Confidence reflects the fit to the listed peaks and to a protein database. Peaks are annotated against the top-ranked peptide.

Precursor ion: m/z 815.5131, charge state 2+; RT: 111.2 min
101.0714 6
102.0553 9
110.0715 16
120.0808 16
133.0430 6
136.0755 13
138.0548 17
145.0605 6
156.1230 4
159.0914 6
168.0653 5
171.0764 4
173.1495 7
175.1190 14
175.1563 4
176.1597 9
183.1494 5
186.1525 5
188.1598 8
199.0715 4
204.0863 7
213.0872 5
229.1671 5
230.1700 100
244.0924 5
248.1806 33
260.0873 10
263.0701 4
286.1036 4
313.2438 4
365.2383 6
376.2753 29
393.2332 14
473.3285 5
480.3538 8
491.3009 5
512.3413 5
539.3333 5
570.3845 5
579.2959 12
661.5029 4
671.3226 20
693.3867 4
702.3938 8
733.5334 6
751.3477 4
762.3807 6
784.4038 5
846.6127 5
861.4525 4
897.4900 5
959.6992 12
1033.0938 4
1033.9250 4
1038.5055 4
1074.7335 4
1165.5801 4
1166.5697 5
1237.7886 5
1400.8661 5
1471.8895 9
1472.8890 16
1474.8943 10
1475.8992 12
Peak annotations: cleaved tag at 230.17, y1 at 376.28, b3 at 671.32, b1 at 393.23, immonium Y at 136.08, y4 at 959.70, y4 2+ at 480.35, y2 at 733.53, a1 at 365.24, y6 at 1237.79, b4 at 784.40, b5 at 897.49, y3 at 846.61, y5 at 1074.73
Possible sequences: {"[TMT6plex]-YYDILK[TMT6plex]K[TMT6plex]": 0.85, "[TMT6plex]-YYDIIK[TMT6plex]K[TMT6plex]": 0.10}
I/L variants: identical fragment masses.
Modifications: a TMT 6/10/11-plex tag on the N-terminus, a TMT 6/10/11-plex tag on K6 and a TMT 6/10/11-plex tag on K7
Chemical formula: C70[13C]12H131N12[15N]3O18
Calculated monoisotopic mass: 1629.0110 Da
Share of listed intensity explained: 39%
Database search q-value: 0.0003
Neutral mass: 1629.012 Da

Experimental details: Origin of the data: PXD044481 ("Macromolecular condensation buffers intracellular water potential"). Species: Mus musculus. Primary mouse lung fibroblasts were adapted for two weeks to different temperatures and medium osmolarities to study proteome and phosphoproteome adaptation to changes in water potential. Ten samples (five conditions in duplicate) were TMT-labelled, pooled and fractionated. Sample conditions: material: primary lung fibroblasts; tmt channels: control, hypoosmotic, hyperosmotic, low temperature, high temperature (duplicates) mixed in one run. Digestion: trypsin. These are HCD spectra acquired on Q Exactive.